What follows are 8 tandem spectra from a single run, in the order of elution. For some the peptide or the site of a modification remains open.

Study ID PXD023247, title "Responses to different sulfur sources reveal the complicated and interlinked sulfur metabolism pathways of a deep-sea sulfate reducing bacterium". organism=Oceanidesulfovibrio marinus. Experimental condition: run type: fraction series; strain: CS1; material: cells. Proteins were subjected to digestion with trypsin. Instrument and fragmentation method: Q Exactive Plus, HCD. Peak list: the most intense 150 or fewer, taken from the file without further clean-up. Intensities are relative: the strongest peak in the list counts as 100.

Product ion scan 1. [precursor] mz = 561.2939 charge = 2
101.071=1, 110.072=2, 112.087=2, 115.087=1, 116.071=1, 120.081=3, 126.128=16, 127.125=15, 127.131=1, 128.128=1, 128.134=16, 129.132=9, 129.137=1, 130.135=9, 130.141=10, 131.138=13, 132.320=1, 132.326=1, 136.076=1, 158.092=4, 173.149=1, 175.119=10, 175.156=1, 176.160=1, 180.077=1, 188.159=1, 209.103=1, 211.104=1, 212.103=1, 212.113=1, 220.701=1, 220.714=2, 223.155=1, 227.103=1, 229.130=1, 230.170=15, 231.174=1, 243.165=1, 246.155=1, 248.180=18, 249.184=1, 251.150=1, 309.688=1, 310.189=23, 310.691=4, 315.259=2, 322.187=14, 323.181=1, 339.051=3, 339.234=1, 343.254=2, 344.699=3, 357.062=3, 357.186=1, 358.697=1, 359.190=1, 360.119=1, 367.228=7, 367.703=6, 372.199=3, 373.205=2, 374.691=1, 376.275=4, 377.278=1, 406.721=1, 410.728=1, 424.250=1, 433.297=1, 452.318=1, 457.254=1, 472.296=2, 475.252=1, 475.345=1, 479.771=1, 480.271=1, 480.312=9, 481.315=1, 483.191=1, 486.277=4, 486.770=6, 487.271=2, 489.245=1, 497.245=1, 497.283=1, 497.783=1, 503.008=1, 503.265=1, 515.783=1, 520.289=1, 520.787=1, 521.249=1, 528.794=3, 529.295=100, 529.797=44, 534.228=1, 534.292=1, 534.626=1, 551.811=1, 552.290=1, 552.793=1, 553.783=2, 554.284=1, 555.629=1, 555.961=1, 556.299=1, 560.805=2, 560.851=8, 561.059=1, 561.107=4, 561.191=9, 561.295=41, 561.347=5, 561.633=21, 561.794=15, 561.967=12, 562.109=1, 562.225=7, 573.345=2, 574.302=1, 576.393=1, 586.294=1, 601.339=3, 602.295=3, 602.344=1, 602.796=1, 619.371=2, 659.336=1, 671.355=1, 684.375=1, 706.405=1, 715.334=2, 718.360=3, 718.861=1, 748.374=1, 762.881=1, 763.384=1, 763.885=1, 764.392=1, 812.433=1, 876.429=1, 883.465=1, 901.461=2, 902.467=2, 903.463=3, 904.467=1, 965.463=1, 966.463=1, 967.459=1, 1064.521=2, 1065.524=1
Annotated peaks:
y1 +R 175.119
y2 +A 246.155
y4 +M[Oxidation]Q 521.249
b1 +[TMT6plex]-I 343.254
b2 +E 472.296
b3 +E 601.339
b4 +M[Oxidation] 748.374
b5 +Q 876.429
y1-NH3 158.092
y2-NH3 229.130
y3-NH3 357.186
y4-CH4SO 457.254
y5-CH4SO 586.294
y6-CH4SO 715.334
b4-CH4SO 684.375
b5-CH4SO 812.433
a1 315.259
a3 573.345
prec-CH4SO^2+ 529.295
prec-H2O^2+ 552.290
prec^2+ 561.295
imm(Q) 101.071
imm(R-NH3) 112.087
tag ion 230.170
reporter 126.128
reporter 127.125
reporter 127.131
reporter 128.128
reporter 128.134
reporter 129.132
reporter 129.137
reporter 130.135
reporter 130.141
reporter 131.138
tag ion M+1 231.174
prec-CH4SO^2+ M+1 529.797
prec-H2O^2+ M+1 552.793
prec^2+ M+1 561.794
b3 M+1 602.344
Top hit: [TMT6plex]-IEEM[Oxidation]QAR
Posterior probability: 90%

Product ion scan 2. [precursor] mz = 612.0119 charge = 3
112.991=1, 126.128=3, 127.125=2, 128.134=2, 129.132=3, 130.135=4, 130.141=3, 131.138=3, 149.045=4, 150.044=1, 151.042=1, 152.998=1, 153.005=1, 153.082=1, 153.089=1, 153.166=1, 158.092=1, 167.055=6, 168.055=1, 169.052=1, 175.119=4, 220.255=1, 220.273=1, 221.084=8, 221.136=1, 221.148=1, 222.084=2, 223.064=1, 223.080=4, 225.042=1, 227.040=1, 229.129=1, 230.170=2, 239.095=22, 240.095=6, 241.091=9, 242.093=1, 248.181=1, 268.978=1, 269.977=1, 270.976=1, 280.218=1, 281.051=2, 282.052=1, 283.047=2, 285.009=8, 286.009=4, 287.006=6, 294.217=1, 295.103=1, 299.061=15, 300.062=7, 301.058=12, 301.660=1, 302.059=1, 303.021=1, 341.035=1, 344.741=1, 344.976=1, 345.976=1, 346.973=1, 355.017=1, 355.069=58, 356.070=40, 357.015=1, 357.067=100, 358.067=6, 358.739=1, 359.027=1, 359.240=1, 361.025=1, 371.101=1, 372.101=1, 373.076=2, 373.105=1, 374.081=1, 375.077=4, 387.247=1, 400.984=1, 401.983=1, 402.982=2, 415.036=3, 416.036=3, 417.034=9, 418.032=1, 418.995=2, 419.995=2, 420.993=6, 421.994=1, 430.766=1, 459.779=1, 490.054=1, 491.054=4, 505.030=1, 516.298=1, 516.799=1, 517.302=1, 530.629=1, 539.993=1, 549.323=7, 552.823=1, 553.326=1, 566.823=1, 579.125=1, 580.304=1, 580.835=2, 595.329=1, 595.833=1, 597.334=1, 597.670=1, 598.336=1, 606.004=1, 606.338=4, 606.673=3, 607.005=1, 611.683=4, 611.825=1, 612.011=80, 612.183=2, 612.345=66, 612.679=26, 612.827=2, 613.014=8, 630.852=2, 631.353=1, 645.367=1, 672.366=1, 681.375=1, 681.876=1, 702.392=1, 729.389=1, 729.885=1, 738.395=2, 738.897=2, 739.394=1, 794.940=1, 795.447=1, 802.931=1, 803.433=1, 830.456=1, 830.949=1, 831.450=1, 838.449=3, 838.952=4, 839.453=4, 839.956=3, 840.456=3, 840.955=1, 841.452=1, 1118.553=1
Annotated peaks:
y1 +R 175.119
y6 645.367
y7 +G 702.392
y8 +T 803.433
y12 1118.553
b1^2+ +[TMT6plex]-K[TMT6plex] 294.217
b2^2+ +E 358.739
b3^2+ +G 387.247
b4^2+ +S 430.766
b6^2+ +GN 516.298
b7^2+ +T 566.823
b8^2+ +G 595.329
b9^2+ +A 630.852
b10^2+ +T 681.375
b11^2+ +N 738.395
b12^2+ +L 794.940
b13^2+ +A 830.456
y1-NH3 158.092
y2-NH3 229.129
b10-H2O^2+ 672.366
b11-H2O^2+ 729.389
b11-NH3^2+ 729.885
prec-H2O^3+ 606.004
prec-NH3^3+ 606.338
prec^3+ 612.011
tag ion 230.170
reporter 126.128
reporter 127.125
reporter 128.134
reporter 129.132
reporter 130.135
reporter 130.141
reporter 131.138
b2^2+ M+1 359.240
b6^2+ M+1 516.799
b6^2+ M+2 517.302
b8^2+ M+1 595.833
prec-NH3^3+ M+1 606.673
prec-NH3^3+ M+2 607.005
prec^3+ M+1 612.345
prec^3+ M+2 612.679
prec^3+ M+3 613.014
b9^2+ M+1 631.353
b10^2+ M+1 681.876
b11^2+ M+1 738.897
b11^2+ M+2 739.394
b12^2+ M+1 795.447
Top hit: [TMT6plex]-K[TMT6plex]EGSGNTGATNLAR
Posterior probability: 90%

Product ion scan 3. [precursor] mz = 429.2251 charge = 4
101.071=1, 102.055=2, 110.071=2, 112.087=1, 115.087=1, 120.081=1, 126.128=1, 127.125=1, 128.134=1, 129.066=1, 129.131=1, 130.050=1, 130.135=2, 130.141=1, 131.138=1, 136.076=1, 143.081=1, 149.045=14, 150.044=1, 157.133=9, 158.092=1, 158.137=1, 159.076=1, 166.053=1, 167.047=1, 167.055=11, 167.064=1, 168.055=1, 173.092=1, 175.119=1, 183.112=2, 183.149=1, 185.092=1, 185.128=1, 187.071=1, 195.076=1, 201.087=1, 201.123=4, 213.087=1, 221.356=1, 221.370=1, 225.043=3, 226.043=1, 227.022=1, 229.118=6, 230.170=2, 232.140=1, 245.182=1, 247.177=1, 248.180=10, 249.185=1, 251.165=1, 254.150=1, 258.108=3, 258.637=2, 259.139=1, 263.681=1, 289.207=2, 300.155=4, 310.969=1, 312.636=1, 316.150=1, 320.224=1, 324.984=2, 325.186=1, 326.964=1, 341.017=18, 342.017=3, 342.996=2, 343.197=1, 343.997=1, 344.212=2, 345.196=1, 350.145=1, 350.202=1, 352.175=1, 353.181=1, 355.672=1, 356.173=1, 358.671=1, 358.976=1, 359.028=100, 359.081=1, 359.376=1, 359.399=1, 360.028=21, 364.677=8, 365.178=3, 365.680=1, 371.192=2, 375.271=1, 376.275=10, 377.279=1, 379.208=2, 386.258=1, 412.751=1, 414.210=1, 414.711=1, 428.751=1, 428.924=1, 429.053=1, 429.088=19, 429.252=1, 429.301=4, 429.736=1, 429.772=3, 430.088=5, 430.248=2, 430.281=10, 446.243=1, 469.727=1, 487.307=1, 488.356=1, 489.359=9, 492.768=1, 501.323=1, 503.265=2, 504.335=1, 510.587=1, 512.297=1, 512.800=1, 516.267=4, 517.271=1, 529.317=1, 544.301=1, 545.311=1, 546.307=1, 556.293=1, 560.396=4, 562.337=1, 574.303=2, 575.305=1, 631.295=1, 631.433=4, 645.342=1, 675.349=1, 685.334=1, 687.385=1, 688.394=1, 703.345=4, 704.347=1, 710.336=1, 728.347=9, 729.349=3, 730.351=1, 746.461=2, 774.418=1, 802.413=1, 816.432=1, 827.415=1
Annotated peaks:
y1 +R 175.119
y2 +G 232.140
y3 +F 379.208
y4 +H 516.267
y4^2+ 258.637
y5 +D 631.295
y5^2+ 316.150
y6 +P 728.347
y6^2+ 364.677
y7 +V 827.415
y7^2+ 414.210
b3 +[TMT6plex]-ALS 501.323
b5 +EG 687.385
y1-NH3 158.092
y6-H2O 710.336
y6-H2O^2+ 355.672
y8-H2O^2+ 469.727
imm(E) 102.055
imm(H) 110.071
imm(R-NH3) 112.087
imm(F) 120.081
tag ion 230.170
reporter 126.128
reporter 127.125
reporter 128.134
reporter 129.131
reporter 130.135
reporter 130.141
reporter 131.138
y4^2+ M+1 259.139
y6-H2O^2+ M+1 356.173
y6^2+ M+1 365.178
y6^2+ M+2 365.680
y7^2+ M+1 414.711
y4 M+1 517.271
b5 M+1 688.394
y6 M+1 729.349
y6 M+2 730.351
Top hit: [TMT6plex]-ALSEGAEVPDHFGR
Posterior probability: 90%

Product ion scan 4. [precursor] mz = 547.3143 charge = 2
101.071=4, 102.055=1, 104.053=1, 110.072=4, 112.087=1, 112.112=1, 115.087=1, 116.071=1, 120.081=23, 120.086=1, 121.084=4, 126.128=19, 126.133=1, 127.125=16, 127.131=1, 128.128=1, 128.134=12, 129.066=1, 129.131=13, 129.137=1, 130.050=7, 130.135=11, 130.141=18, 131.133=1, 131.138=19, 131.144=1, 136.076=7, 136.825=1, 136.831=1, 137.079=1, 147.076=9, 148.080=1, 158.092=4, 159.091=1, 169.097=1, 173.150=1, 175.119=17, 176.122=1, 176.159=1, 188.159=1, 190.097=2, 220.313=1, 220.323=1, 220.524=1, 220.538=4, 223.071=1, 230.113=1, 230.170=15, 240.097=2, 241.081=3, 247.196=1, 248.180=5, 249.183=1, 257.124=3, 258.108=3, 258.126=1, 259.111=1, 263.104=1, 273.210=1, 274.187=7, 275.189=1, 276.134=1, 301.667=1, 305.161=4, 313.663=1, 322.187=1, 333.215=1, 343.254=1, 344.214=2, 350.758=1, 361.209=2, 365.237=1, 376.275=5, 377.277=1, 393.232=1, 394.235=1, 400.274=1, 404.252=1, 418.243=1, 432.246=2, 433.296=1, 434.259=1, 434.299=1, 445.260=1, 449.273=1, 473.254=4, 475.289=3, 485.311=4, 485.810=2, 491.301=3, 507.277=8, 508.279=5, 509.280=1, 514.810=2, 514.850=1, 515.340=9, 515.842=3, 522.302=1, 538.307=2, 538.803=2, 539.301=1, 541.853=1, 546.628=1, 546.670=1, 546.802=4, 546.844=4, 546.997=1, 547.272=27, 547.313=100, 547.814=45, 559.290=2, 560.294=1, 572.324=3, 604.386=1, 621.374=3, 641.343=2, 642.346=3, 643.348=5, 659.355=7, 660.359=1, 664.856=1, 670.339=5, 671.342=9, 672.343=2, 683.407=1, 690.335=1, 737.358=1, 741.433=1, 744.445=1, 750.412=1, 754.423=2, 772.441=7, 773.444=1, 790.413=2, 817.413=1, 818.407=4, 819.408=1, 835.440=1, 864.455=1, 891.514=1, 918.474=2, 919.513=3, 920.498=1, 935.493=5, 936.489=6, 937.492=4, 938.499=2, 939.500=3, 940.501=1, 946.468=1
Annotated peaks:
y1 +R 175.119
y2 +F 322.187
y4 +SL 522.302
y5 +V 621.374
y6 +E 750.412
b1 +[TMT6plex]-N 344.214
b2 +E 473.254
b3 +V 572.324
b4 +S 659.355
b5 +L 772.441
b6 +F 919.513
y1-NH3 158.092
y2-NH3 305.161
y3-NH3 418.243
b4-H2O 641.343
b5-H2O 754.423
a2 445.260
a5 744.445
a6 891.514
prec-H2O^2+ 538.307
prec^2+ 547.313
imm(E) 102.055
imm(R-NH3) 112.087
imm(F) 120.081
tag ion 230.170
reporter 126.128
reporter 126.133
reporter 127.125
reporter 127.131
reporter 128.128
reporter 128.134
reporter 129.131
reporter 129.137
reporter 130.135
reporter 130.141
reporter 131.133
reporter 131.138
reporter 131.144
imm(F) M+1 121.084
y1 M+1 176.122
prec-H2O^2+ M+1 538.803
prec-H2O^2+ M+2 539.301
prec^2+ M+1 547.814
b4 M+1 660.359
b5 M+1 773.444
Top hit: [TMT6plex]-NEVSLFR
Posterior probability: 99%

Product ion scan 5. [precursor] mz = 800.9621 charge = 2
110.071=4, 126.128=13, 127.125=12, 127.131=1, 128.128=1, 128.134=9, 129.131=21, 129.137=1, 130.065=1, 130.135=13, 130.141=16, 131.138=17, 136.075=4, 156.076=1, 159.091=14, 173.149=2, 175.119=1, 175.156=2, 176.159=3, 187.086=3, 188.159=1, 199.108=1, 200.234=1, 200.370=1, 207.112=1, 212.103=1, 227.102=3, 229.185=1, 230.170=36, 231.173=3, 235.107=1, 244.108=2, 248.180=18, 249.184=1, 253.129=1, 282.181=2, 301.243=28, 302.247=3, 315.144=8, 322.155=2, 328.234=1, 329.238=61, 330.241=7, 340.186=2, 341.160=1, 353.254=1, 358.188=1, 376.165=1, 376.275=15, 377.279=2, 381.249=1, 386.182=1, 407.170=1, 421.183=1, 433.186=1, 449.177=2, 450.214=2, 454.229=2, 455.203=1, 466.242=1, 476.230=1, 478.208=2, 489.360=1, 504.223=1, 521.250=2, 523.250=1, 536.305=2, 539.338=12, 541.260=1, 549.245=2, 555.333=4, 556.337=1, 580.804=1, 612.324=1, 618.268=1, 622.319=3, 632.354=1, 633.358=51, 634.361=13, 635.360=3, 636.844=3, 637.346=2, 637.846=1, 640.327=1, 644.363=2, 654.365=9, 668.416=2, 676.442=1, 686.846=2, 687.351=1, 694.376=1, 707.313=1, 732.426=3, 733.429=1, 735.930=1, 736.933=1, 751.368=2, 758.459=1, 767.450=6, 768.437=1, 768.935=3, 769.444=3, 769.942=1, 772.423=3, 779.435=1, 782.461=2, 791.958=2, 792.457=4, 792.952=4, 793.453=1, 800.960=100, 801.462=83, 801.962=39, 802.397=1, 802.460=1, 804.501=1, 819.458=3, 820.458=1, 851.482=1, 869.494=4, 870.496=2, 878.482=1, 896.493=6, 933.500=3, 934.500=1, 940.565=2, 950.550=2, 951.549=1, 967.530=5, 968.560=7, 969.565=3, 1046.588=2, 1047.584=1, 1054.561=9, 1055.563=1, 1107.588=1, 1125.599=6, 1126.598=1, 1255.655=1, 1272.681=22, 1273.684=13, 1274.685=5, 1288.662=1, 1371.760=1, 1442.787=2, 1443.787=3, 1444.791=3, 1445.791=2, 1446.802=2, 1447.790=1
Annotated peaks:
y1 +K[TMT6plex] 376.275
y2 +C[Carbamidomethyl] 536.305
y3 +P 633.358
y4 +V 732.426
y5 +S 819.458
y6 +N 933.500
y7 +L 1046.588
y9 +PE 1272.681
y9^2+ 636.844
b1 +[TMT6plex]-V 329.238
b3 +PE 555.333
b4 +L 668.416
b5 +N 782.461
b6 +S 869.494
b7 +V 968.560
y9-NH3 1255.655
b6-H2O 851.482
b7-H2O 950.550
a1 301.243
a7 940.565
prec-H2O^2+ 791.958
prec^2+ 800.960
internal PE-CO 199.108
internal PE 227.102
internal PEL 340.186
internal PELN 454.229
internal PELNS 541.260
internal PELNSV 640.327
tag ion 230.170
reporter 126.128
reporter 127.125
reporter 127.131
reporter 128.128
reporter 128.134
reporter 129.131
reporter 129.137
reporter 130.135
reporter 130.141
reporter 131.138
tag ion M+1 231.173
a1 M+1 302.247
b1 M+1 330.241
y1 M+1 377.279
b3 M+1 556.337
y3 M+1 634.361
y3 M+2 635.360
y9^2+ M+1 637.346
y9^2+ M+2 637.846
y4 M+1 733.429
prec^2+ M+1 801.462
prec^2+ M+2 801.962
prec^2+ M+3 802.460
y5 M+1 820.458
b6 M+1 870.496
y6 M+1 934.500
b7-H2O M+1 951.549
b7 M+1 969.565
y7 M+1 1047.584
y9 M+1 1273.684
y9 M+2 1274.685
Top hit: [TMT6plex]-VPELNSVPC[Carbamidomethyl]K[TMT6plex]
Posterior probability: 99%

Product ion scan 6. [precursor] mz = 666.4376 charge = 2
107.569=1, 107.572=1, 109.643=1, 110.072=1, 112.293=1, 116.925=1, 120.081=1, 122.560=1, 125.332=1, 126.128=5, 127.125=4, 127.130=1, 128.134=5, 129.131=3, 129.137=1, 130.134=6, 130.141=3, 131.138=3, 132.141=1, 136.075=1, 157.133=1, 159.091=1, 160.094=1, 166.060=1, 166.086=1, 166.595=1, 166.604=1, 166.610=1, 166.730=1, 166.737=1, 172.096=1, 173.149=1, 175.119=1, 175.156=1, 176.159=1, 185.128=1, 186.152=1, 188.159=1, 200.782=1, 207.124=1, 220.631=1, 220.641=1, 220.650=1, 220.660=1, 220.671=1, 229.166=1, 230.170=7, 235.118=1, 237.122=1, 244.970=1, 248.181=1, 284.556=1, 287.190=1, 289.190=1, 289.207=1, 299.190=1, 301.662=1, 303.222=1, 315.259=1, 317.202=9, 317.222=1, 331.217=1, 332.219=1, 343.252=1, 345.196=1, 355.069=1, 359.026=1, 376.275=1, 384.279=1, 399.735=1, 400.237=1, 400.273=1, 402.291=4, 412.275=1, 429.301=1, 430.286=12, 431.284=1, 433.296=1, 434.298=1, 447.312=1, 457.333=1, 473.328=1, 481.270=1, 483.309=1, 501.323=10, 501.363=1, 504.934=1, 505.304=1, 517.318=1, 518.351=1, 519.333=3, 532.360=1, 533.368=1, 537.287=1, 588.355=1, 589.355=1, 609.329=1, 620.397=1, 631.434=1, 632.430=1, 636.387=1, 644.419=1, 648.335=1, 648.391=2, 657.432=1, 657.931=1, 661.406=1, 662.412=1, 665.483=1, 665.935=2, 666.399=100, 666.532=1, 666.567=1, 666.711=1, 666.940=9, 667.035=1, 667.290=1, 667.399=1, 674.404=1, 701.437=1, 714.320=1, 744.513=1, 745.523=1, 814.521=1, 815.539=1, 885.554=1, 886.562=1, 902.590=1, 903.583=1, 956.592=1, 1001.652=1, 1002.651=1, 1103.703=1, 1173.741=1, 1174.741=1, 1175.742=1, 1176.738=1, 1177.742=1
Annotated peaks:
y1 +K[TMT6plex] 376.275
y2 +A 447.312
y3 +A 518.351
y4 +I 631.434
y5 +I 744.513
y7 +SA 902.590
y8 +V 1001.652
b1 +[TMT6plex]-T 331.217
b2 +V 430.286
b3 +S 517.318
b4 +A 588.355
b5 +I 701.437
b6 +I 814.521
b7 +A 885.554
b8 +A 956.592
y2-H2O 429.301
b2-H2O 412.275
a1 303.222
a2 402.291
prec-H2O^2+ 657.432
internal AI-CO 157.133
internal AI 185.128
tag ion 230.170
reporter 126.128
reporter 127.125
reporter 127.130
reporter 128.134
reporter 129.131
reporter 129.137
reporter 130.134
reporter 130.141
reporter 131.138
reporter M+1 132.141
b1 M+1 332.219
b4 M+1 589.355
prec-H2O^2+ M+1 657.931
y5 M+1 745.523
b7 M+1 886.562
y8 M+1 1002.651
Top hit: [TMT6plex]-TVSAIIAAK[TMT6plex]
Posterior probability: 99%

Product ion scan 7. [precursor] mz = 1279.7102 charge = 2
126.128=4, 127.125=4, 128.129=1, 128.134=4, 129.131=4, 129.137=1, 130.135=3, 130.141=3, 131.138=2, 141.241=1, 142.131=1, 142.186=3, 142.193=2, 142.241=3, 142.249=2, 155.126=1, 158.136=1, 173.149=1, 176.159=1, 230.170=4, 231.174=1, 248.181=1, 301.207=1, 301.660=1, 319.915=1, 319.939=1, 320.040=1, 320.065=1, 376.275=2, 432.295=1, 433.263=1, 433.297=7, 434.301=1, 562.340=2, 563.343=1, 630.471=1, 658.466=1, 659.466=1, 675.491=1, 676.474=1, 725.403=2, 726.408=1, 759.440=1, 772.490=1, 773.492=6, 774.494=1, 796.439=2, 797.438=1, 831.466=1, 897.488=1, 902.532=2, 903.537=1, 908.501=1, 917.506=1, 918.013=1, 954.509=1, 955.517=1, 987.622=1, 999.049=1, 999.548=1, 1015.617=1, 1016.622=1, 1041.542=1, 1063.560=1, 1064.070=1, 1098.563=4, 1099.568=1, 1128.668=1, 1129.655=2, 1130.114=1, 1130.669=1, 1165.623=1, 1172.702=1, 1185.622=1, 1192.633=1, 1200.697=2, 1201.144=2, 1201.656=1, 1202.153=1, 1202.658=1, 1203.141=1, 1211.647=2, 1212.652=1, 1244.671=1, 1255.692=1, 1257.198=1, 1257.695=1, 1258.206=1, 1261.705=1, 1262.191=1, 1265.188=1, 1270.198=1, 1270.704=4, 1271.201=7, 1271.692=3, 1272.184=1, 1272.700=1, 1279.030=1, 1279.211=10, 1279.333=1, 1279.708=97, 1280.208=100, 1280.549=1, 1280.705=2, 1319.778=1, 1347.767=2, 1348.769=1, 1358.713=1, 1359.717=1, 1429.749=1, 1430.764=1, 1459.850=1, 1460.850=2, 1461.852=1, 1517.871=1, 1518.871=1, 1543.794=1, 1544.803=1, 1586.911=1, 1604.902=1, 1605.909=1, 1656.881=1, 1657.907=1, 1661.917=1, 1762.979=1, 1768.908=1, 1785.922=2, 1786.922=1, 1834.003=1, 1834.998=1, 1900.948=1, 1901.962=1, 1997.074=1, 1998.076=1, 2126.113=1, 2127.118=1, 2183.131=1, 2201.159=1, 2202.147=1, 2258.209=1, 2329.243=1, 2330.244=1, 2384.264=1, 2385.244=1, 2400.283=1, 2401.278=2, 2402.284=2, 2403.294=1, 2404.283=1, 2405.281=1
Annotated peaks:
y1 +K[TMT6plex] 376.275
y2 +G 433.297
y3 +E 562.340
y4 +Y 725.403
y5 +A 796.439
y6 +T 897.488
y7 +G 954.509
y8 +S 1041.542
y9 +G 1098.563
y10 +L 1211.647
y11 +F 1358.713
y12 +A 1429.749
y13 +N 1543.794
y14 +I 1656.881
y15 +E 1785.922
y16 +D 1900.948
y17 +K[TMT6plex] 2258.209
b1 +[TMT6plex]-A 301.207
b2 +K[TMT6plex] 658.466
b3 +D 773.492
b4 +E 902.532
b5 +I 1015.617
b6 +N 1129.655
b7 +A 1200.697
b8 +F 1347.767
b9 +L 1460.850
b10 +G 1517.871
b10^2+ 759.440
b11 +S 1604.902
b12 +G 1661.917
b12^2+ 831.466
b13 +T 1762.979
b14 +A 1834.003
b14^2+ 917.506
b15 +Y 1997.074
b15^2+ 999.049
b16 +E 2126.113
b16^2+ 1063.560
b17 +G 2183.131
b14-H2O^2+ 908.501
a2 630.471
a5 987.622
a7 1172.702
a8 1319.778
prec-H2O^2+ 1270.704
prec^2+ 1279.708
tag ion 230.170
reporter 126.128
reporter 127.125
reporter 128.129
reporter 128.134
reporter 129.131
reporter 129.137
reporter 130.135
reporter 130.141
reporter 131.138
tag ion M+1 231.174
y2 M+1 434.301
y3 M+1 563.343
b2 M+1 659.466
y4 M+1 726.408
b3 M+1 774.494
y5 M+1 797.438
b4 M+1 903.537
b14^2+ M+1 918.013
y7 M+1 955.517
b15^2+ M+1 999.548
b5 M+1 1016.622
b16^2+ M+1 1064.070
y9 M+1 1099.568
y10 M+1 1212.652
prec-H2O^2+ M+1 1271.201
prec-H2O^2+ M+2 1271.692
prec-H2O^2+ M+3 1272.184
prec^2+ M+1 1280.208
prec^2+ M+2 1280.705
b8 M+1 1348.769
y11 M+1 1359.717
y12 M+1 1430.764
b9 M+1 1461.852
b10 M+1 1518.871
y13 M+1 1544.803
b11 M+1 1605.909
y15 M+1 1786.922
b14 M+1 1834.998
y16 M+1 1901.962
b15 M+1 1998.076
b16 M+1 2127.118
Top hit: [TMT6plex]-AK[TMT6plex]DEINAFLGSGTAYEGK[TMT6plex]
Posterior probability: 99%

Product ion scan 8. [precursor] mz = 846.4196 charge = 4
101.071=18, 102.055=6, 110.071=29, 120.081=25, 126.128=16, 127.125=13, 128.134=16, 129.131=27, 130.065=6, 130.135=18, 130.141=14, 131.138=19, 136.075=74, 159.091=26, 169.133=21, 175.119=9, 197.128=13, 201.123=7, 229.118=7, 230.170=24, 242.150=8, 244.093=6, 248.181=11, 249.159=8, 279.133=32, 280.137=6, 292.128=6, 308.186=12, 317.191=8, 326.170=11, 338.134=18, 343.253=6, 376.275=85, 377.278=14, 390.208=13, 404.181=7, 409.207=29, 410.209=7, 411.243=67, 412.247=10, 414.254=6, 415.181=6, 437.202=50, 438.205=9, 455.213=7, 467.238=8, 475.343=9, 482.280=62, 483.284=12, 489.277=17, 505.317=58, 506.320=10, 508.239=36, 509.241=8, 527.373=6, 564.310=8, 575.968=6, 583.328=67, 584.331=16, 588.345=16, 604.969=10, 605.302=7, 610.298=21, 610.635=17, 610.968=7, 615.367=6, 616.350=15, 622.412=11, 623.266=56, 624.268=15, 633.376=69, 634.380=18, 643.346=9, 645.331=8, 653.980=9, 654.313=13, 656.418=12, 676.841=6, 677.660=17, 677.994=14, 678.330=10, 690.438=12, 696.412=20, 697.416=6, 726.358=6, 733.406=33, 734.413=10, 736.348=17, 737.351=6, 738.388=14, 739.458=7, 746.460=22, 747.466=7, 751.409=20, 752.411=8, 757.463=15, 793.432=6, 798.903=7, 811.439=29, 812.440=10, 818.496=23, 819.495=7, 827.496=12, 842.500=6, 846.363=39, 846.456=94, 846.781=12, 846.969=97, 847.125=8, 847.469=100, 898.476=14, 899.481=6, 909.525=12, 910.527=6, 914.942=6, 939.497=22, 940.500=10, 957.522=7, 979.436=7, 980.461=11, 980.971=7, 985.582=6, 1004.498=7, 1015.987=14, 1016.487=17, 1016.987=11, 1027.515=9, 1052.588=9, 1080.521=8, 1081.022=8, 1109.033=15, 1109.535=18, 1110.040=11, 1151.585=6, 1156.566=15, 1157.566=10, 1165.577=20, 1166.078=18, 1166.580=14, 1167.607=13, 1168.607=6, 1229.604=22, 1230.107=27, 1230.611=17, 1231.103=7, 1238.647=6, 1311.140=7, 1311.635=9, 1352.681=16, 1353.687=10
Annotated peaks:
y1 +R 175.119
y3 +SQ 390.208
y4 +V 489.277
y5 +V 588.345
y6 +Y 751.409
y7 +F 898.476
y8 +E 1027.515
y9 +E 1156.566
y11 +PV 1352.681
y11^2+ 676.841
b1 +[TMT6plex]-L 343.253
b4 +VFT 690.438
b5 +H 827.496
b5^2+ 414.254
b14^2+ 914.942
b14^3+ 610.298
b15^2+ +M 980.461
b15^3+ 653.980
b16^2+ +A 1015.987
b16^3+ 677.660
internal PVE 326.170
internal FYV 410.209
internal PVEE 455.213
imm(Q) 101.071
imm(E) 102.055
imm(H) 110.071
imm(F) 120.081
imm(Y) 136.075
tag ion 230.170
reporter 126.128
reporter 127.125
reporter 128.134
reporter 129.131
reporter 130.135
reporter 130.141
reporter 131.138
b14^3+ M+1 610.635
b14^3+ M+2 610.968
b15^3+ M+1 654.313
b16^3+ M+1 677.994
b16^3+ M+2 678.330
y6 M+1 752.411
y7 M+1 899.481
b15^2+ M+1 980.971
b16^2+ M+1 1016.487
b16^2+ M+2 1016.987
y9 M+1 1157.566
y11 M+1 1353.687
Top hit: [TMT6plex]-LVFTHPFEAGHTM[Oxidation]DMAPVEEFYVVSQR
Posterior probability: 80%
Also possible: [TMT6plex]-LVFTHPFEAGHTMDM[Oxidation]APVEEFYVVSQR, probability 15%
The site of the modification is ambiguous.